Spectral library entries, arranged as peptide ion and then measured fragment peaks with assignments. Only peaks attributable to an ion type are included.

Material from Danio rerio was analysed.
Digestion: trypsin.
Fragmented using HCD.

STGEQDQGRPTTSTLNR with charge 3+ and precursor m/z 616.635
(159.0768,74)(int TG) (161.0925,229)(a2)
(169.0614,11)(int GE-H2O) (171.0769,87)(b2-H2O)
(175.1194,76)(y1) (187.0719,69)(int GE)
(189.0876,163)(b2) (228.0984,106)(b3-H2O)
(240.0987,16)(int EQ-H2O) (244.0932,26)(int QD)
(246.1092,16)(b3) (258.1093,12)(int EQ)
(270.1096,11)(int TGE-H2O) (272.1359,22)(y2-NH3)
(288.1193,15)(int TGE) (289.1627,13)(y2)
(315.1306,20)(int GEQ) (347.1568,17)(a4)
(357.1422,14)(b4-H2O) (375.1523,23)(b4)
(402.2470,17)(y3) (445.2416,18)(y8++)
(457.2164,10)(int DQGR) (503.2953,23)(y4)
(523.2938,22)(y9++) (551.8030,197)(y10++)
(590.3281,45)(y5) (606.8281,17)(y11-H2O++)
(607.3207,76)(y11-NH3++) (610.6307,21)(prec-H2O+++)
(664.3392,16)(y12-H2O++) (664.8355,36)(y12-NH3++)
(673.3464,353)(y12++) (691.3756,45)(y6)
(728.3701,40)(y13-H2O++) (728.8632,156)(y13-NH3++)
(737.3759,407)(y13++) (792.4243,24)(y7)
(792.8907,27)(y14-H2O++) (793.3864,31)(y14-NH3++)
(801.8974,153)(y14++) (821.4028,52)(y15-H2O++)
(821.8974,97)(y15-NH3++) (830.4080,999)(y15++)
(872.4418,16)(y8-NH3) (880.9326,43)(y16++)
(889.4756,177)(y8) (1085.5710,19)(y10-NH3)
Certainty: confident, 99%

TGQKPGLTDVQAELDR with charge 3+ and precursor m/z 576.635
(155.0818,83)(int PG) (158.0933,61)(y1-NH3)
(159.0765,159)(b2) (175.1194,471)(y1)
(200.1030,40)(int QA) (201.0880,45)(int AE)
(215.1400,32)(int LT) (217.0821,71)(int TD)
(228.1355,55)(int VQ) (273.1198,48)(y2-NH3)
(287.1357,135)(b3) (290.1457,64)(y2)
(357.1826,158)(y6-H2O++) (369.2161,37)(int PGLT)
(396.2608,37)(int KPGL) (403.2304,185)(y3)
(415.2315,47)(b4) (440.7310,88)(b9-H2O++)
(449.7356,152)(b9++) (484.2418,164)(int PGLTD)
(514.2632,54)(y4-H2O) (532.2750,290)(y4)
(554.2918,32)(b11-H2O++) (603.3109,999)(y5)
(682.3890,134)(b7) (713.3659,91)(y6-H2O)
(714.3434,249)(y6-NH3) (731.3702,590)(y6)
(783.4402,51)(b8) (830.4379,117)(y7)
(880.4602,38)(b9-H2O) (898.4641,527)(b9)
(945.4670,119)(y8) (997.5360,107)(b10)
(1313.6742,41)(y12)
Certainty: confident, 99%

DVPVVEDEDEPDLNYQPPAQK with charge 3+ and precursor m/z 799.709
(187.1083,220)(a2) (215.1041,49)(b2)
(258.1451,32)(y2-NH3) (275.1726,30)(y2)
(296.1976,86)(int VPV) (297.1570,33)(int PAQ)
(312.1565,65)(b3) (326.1723,31)(int PDL)
(346.2103,30)(y3) (394.2092,65)(int QPPA)
(411.2260,63)(b4) (425.2398,81)(int PVVE)
(440.2160,78)(int PDLN) (443.2625,109)(y4)
(473.2410,36)(y8++) (540.2687,78)(int PVVED)
(540.3154,999)(y5) (603.2786,46)(int PDLNY)
(635.8254,72)(y11++) (651.3518,93)(y6-NH3)
(668.3760,43)(y6) (669.3105,68)(int PVVEDE)
(731.3378,33)(int PDLNYQ) (831.4382,90)(y7)
(945.4839,102)(y8) (1270.6495,60)(y11)
Certainty: confident, 99%

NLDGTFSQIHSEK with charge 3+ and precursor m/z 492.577
(159.0767,35)(int GT) (173.0561,69)(int DG)
(200.1399,999)(a2) (201.1243,63)(int LD-CO)
(207.1133,376)(int FS-CO) (211.1082,86)(b2-NH3)
(216.0989,47)(int SQ) (221.1291,101)(int TF-CO)
(225.0990,75)(int HS) (228.1349,154)(b2)
(229.1190,28)(int LD) (235.1083,54)(int FS)
(249.1239,22)(int TF) (250.6274,29)(y4++)
(251.1512,54)(int IH) (256.0938,134)(int DGT-H2O)
(258.1455,50)(y2-H2O) (274.1040,166)(int DGT)
(276.1553,52)(y2) (343.1618,27)(b3)
(354.1411,41)(int HSE) (362.6854,42)(y6-NH3++)
(363.1884,300)(y3) (414.7154,90)(y7++)
(466.2422,54)(int SQIH) (479.2451,30)(y8-H2O++)
(482.2365,109)(y4-H2O) (488.2494,130)(y8++)
(500.2474,368)(y4) (529.7669,30)(y9-H2O++)
(538.7748,37)(y9++) (558.2796,38)(y10-H2O++)
(567.2817,42)(y10++) (613.3324,205)(y5)
(615.7924,25)(y11-H2O++) (624.7978,38)(y11++)
(723.3860,43)(y6-H2O) (724.3662,89)(y6-NH3)
(741.3921,115)(y6) (810.4130,75)(y7-H2O)
(811.4001,30)(y7-NH3) (828.4231,574)(y7)
(957.4858,44)(y8-H2O) (958.4740,28)(b9-H2O)
(975.4921,257)(y8)
Certainty: confident, 99%

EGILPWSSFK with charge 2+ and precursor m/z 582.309
(129.1026,65)(y1-H2O) (130.0867,48)(y1-NH3)
(143.1183,69)(int GI-CO) (147.1132,86)(y1)
(159.0768,30)(a2) (159.0920,35)(W immonium)
(169.0614,79)(b2-H2O) (171.1136,29)(int GI)
(183.1497,20)(int LP-CO) (187.0719,275)(b2)
(199.1810,59)(int IL-CO) (207.1134,12)(int SF-CO)
(211.1448,17)(int LP) (227.1759,13)(int IL)
(235.1071,10)(int SF) (256.1455,69)(int PW-CO)
(272.1614,63)(a3) (276.1715,12)(y2-H2O)
(282.1457,62)(b3-H2O) (284.1403,123)(int PW)
(294.1823,54)(y2) (300.1564,225)(b3)
(353.1618,17)(int PWS-H2O) (371.1719,62)(int PWS)
(376.1933,257)(y6++) (381.2143,89)(y3)
(395.2296,12)(b4-H2O) (432.7348,16)(y7++)
(450.2357,22)(y4-H2O) (458.2050,46)(int PWSS)
(468.2467,246)(y4) (605.2737,28)(int PWSSF)
(654.3261,180)(y5) (733.3687,61)(y6-H2O)
(751.3795,999)(y6) (846.4535,27)(y7-H2O)
(864.4641,207)(y7) (1034.5691,18)(y9)
Certainty: confident, 99%

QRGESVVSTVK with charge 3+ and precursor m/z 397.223
(129.1027,371)(y1-H2O) (130.0867,241)(y1-NH3)
(147.1133,468)(y1) (159.1132,159)(int SV-CO)
(161.0927,38)(int ST-CO) (171.0770,65)(int ST-H2O)
(171.1499,46)(int VV-CO) (173.1292,91)(int TV-CO)
(187.0719,31)(int GE) (187.1083,63)(int SV)
(189.0875,84)(int ST) (199.1447,28)(int VV)
(201.1242,32)(int TV) (227.6064,27)(b4-NH3++)
(228.1716,40)(y2-H2O) (246.1820,340)(y2)
(267.1695,31)(y5++) (268.1418,79)(b2-NH3)
(270.1459,362)(int VST-H2O) (270.6307,117)(b5-H2O++)
(271.1219,43)(b5-NH3++) (279.6350,57)(b5++)
(285.1678,52)(b2) (288.1563,105)(int VST)
(320.1646,30)(b6-H2O++) (325.1628,64)(b3-NH3)
(329.2191,35)(y3-H2O) (347.2302,185)(y3)
(387.2249,29)(int VVST) (416.2517,82)(y4-H2O)
(434.2622,956)(y4) (443.2372,105)(a4)
(454.2047,90)(b4-NH3) (471.2322,333)(b4)
(515.3193,67)(y5-H2O) (530.2696,226)(a5)
(533.3309,866)(y5) (540.2541,475)(b5-H2O)
(541.2375,175)(b5-NH3) (558.2647,999)(b5)
(629.3384,489)(a6) (632.4011,74)(y6)
(639.3231,116)(b6-H2O) (640.3079,129)(b6-NH3)
(657.3334,532)(b6) (719.4333,29)(y7)
Certainty: confident, 99%